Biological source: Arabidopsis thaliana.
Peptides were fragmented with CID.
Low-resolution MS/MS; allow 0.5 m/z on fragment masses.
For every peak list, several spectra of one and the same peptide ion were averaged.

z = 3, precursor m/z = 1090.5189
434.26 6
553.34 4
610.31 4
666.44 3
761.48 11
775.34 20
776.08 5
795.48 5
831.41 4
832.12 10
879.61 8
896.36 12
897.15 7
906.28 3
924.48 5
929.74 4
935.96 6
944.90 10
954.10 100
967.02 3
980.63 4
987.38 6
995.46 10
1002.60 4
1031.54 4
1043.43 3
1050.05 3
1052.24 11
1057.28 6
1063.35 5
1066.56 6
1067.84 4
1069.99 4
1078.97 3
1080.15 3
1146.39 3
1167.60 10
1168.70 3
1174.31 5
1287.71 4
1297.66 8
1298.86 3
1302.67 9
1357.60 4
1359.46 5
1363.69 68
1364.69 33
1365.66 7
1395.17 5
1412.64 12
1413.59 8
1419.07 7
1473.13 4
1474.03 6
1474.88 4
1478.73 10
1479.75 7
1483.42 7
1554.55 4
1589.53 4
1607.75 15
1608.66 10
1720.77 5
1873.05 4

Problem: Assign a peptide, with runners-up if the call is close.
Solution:
1. [iTRAQ8plex]-ESTGTVTTTDDHIEDPVTAAEEIAFC[Carbamidomethyl]R [99%]

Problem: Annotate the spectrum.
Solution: 434.26 = b1 | 553.34 = y4 | 666.44 = y5 | 775.34 = b12^2 | 832.12 = b13^2 | 879.61 = b6 | 896.36 = b14^2 | 924.48 = y7 | 929.74 = y16^2 | 944.90 = b15-18^2 | 954.10 = b15^2 | 980.63 = b7 | 995.46 = y8 | 1002.60 = b16^2 | 1052.24 = b17^2 | 1066.56 = y9 | 1167.60 = y10 | 1168.70 = y10 iso1 | 1297.66 = b10 | 1298.86 = b10 iso1 | 1302.67 = b22^2 | 1363.69 = y12 | 1364.69 = y12 iso1 | 1412.64 = b11 | 1413.59 = b11 iso1 | 1478.73 = y13 | 1479.75 = y13 iso1 | 1607.75 = y14 | 1608.66 = y14 iso1 | 1720.77 = y15

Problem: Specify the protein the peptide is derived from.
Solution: DNA repair RAD52-like protein 2, chloroplastic (RAD52-2, Q9FIJ4), residues 159 to 185.

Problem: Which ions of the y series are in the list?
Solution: y4, y5, y7, y8, y9, y10, y12, y13, y14, y15 and y16.

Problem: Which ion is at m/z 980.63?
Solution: m/z 980.63 is identified as b7, representing the first 7 residues (ESTGTVT), charge 1+.